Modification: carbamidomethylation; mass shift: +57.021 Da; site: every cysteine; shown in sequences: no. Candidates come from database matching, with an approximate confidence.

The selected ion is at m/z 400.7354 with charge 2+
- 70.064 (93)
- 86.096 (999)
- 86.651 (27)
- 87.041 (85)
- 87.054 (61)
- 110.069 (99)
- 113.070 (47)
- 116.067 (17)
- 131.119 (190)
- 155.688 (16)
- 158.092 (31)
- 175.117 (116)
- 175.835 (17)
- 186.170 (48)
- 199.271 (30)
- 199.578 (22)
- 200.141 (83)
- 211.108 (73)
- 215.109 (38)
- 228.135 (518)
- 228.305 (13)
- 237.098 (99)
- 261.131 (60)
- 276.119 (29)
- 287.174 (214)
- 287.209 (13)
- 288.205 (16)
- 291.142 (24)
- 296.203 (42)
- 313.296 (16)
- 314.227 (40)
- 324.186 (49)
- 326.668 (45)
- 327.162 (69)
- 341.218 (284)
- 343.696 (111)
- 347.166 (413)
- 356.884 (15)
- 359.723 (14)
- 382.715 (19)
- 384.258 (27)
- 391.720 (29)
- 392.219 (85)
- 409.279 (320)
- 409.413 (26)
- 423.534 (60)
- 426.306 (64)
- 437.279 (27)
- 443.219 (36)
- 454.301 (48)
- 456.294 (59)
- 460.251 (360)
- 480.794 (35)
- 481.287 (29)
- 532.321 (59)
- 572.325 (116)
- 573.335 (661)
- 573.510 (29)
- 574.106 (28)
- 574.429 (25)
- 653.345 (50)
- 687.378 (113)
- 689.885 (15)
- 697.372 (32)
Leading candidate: LNLIGDR [strong, 95%]
Modified residues: none
Molecular formula: C34H61N11O11
Monoisotopic mass: 799.4552 Da
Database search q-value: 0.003
Precursor neutral mass: 799.456 Da
Peak identities: 86.10 imm. L/I | 573.34 y5 | 228.14 b2 | 347.17 y3 | 460.25 y4 | 341.22 b3 | 287.17 y5^2+ | 175.12 y1 | 687.38 y6 | 392.22 precursor-NH3^2+ | 200.14 a2 | 211.11 b2-NH3 | 426.31 a4 | 454.30 b4 | 158.09 y1-NH3 | 437.28 b4-NH3

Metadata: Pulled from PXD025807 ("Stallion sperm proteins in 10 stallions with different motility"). Organism(s): Equus caballus. The sample: material: spermatozoa; method: reversed-phase UHPLC, positive ESI, Q-TOF, auto MS/MS, label-free. enzyme=trypsin. Tandem mass spectra were obtained by CID.